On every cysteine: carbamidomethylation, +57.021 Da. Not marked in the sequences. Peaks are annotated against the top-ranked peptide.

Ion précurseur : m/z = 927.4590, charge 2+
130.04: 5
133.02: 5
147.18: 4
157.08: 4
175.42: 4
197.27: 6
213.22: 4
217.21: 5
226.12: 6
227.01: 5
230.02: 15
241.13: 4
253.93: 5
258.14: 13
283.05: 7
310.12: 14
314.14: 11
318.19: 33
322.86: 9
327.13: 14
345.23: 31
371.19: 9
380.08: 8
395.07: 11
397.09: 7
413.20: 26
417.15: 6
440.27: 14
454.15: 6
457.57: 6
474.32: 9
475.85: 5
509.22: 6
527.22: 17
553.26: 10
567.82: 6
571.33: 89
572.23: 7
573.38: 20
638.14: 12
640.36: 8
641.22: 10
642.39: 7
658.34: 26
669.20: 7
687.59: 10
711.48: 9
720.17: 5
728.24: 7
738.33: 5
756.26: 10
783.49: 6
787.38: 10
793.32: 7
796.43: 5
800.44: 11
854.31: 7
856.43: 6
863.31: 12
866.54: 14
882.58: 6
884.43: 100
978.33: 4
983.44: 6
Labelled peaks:
mz,ion
884.43,y10
571.33,y7
318.19,y4
345.23,b3
658.34,y8
573.38,b5
230.02,a2
440.27,b4-H2O
866.54,y10-H2O
327.13,b3-H2O
258.14,b2
800.44,b7
553.26,y7-H2O
787.38,y9
474.32,y6
640.36,y8-H2O
572.23,y7 M+1
854.31,b8-NH3
417.15,y5
783.49,b7-NH3
133.02,a1
130.04,y1-NH3
147.18,y1
241.13,b2-NH3
Leading candidate: CPSLDNLAVPESPGVGGGK
Confidence: 99%
Molecular formula: C78H128N22O28S
Calculated monoisotopic mass: 1852.8989 Da
Precursor mass error: +2.4 ppm
Bond coverage: 12 of 18
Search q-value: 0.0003
Observed mass: 1852.903 Da
Stretches of unproven order: C1-P2, L4-D5, N6-L7, A8-V9

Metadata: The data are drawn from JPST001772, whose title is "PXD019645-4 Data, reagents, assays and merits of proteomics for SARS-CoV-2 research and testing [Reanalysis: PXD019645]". The proteins were cleaved with trypsin. Instrument for these spectra: Orbitrap Fusion Lumos. Low-resolution MS/MS; allow 0.5 m/z on fragment masses.